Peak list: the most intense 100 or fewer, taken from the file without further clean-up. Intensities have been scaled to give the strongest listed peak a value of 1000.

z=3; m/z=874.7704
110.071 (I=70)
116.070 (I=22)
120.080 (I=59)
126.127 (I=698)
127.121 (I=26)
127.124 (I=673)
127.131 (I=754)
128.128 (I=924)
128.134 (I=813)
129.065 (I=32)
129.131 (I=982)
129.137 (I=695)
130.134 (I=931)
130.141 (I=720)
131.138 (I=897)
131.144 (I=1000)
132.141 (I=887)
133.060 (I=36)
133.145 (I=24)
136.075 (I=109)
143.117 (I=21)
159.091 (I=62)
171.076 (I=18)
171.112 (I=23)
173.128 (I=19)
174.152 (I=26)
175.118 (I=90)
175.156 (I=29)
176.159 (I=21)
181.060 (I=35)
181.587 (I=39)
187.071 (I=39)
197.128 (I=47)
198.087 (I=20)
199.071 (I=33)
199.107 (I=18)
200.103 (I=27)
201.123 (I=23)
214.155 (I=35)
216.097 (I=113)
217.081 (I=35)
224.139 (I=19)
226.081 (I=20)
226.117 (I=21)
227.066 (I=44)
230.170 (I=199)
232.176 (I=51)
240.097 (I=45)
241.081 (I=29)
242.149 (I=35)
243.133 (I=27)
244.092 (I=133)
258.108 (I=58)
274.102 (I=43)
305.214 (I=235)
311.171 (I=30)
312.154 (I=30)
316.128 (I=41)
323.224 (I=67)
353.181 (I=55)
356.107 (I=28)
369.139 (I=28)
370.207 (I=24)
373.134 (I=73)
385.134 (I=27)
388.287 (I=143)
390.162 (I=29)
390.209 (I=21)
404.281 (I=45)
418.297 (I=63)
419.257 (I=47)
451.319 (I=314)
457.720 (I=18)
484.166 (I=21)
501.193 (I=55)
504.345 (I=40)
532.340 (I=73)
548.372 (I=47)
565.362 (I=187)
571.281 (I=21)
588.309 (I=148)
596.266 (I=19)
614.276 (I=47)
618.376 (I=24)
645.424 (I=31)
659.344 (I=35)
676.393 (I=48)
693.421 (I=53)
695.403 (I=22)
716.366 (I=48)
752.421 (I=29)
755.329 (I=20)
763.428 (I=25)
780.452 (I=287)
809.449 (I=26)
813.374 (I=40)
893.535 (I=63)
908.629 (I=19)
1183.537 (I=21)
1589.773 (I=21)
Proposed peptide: DQEQLQAWESEGLSQISQNK[TMTpro]
Confidence: 0.99
Calculated mass: 2621.2894 Da | Mass error: -0.0 ppm | Share of listed intensity explained: 82% | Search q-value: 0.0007 | From protein: UDP-N-acetylhexosamine pyrophosphorylase (Uap1, Q91YN5) | Precursor neutral mass: 2621.289 Da
Fragment matches:
m/z 131.14: reporter
m/z 129.13: reporter
m/z 130.13: reporter
m/z 128.13: reporter
m/z 131.14: reporter
m/z 132.14: reporter
m/z 128.13: reporter
m/z 127.13: reporter
m/z 130.14: reporter
m/z 126.13: reporter
m/z 129.14: reporter
m/z 127.12: reporter
m/z 451.32: y1+
m/z 780.45: y4+
m/z 305.21: intact tag
m/z 565.36: y2+
m/z 244.09: b2+
m/z 216.10: a2+
m/z 373.13: b3+
m/z 893.54: y5+
m/z 159.09: Imm-W
m/z 501.19: b4+
m/z 693.42: y3+
m/z 676.39: y3-NH3+
m/z 614.28: b5+
m/z 227.07: b2-NH3+
m/z 274.10: internal-SEG
m/z 813.37: b7+
m/z 356.11: b3-NH3+
m/z 127.12: reporter
m/z 763.43: y4-NH3+
m/z 370.21: internal-QLQ
m/z 133.15: reporter
m/z 484.17: b4-NH3+
m/z 226.08: b2-H2O+
m/z 596.27: b5-H2O+

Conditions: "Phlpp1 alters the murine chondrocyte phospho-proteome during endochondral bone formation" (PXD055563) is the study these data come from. Sample: Mus musculus. The sample: material: chondrocytes; extract: total protein (unenriched); fraction: 01. Protease used: trypsin. Instrument | Orbitrap Fusion Lumos.